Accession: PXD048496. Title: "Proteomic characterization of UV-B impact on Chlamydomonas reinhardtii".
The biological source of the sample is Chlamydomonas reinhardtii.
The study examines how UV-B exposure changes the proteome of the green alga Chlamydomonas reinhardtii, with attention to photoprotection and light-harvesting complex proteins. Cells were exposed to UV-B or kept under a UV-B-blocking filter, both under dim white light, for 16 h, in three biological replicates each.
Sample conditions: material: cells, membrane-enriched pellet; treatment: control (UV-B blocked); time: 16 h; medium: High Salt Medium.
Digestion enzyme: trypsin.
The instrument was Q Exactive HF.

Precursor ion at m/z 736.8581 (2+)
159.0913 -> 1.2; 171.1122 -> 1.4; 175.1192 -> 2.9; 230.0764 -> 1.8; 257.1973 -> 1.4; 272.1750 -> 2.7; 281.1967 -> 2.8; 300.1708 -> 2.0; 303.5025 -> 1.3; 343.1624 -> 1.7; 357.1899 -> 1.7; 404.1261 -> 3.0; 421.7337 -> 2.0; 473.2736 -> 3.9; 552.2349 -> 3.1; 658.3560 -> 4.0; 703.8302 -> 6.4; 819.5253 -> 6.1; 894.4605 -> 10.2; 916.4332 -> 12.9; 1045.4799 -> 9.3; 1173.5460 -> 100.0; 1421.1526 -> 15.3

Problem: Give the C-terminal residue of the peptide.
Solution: R, arginine.

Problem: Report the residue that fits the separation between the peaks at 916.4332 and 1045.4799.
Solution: Taking the difference yields 129.0467, in agreement with glutamate (E), residue mass 129.0426.

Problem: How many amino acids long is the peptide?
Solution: It contains 13 residues.

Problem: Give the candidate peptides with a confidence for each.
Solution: IWGAEEENAAQVR
Reliability: 99%

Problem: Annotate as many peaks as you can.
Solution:
159.09	imm(W)
175.12	y1
272.18	a2
300.17	b2
357.19	b3
473.27	y4
658.36	y6
916.43	y8
1045.48	y9
1173.55	y11

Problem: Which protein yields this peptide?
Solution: Uncharacterized protein (CHLRE_01g014000v5, A0A2K3E5T6), residues 38 to 50.

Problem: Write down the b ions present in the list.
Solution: b2 and b3.

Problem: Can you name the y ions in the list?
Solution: y1, y4, y6, y8, y9 and y11.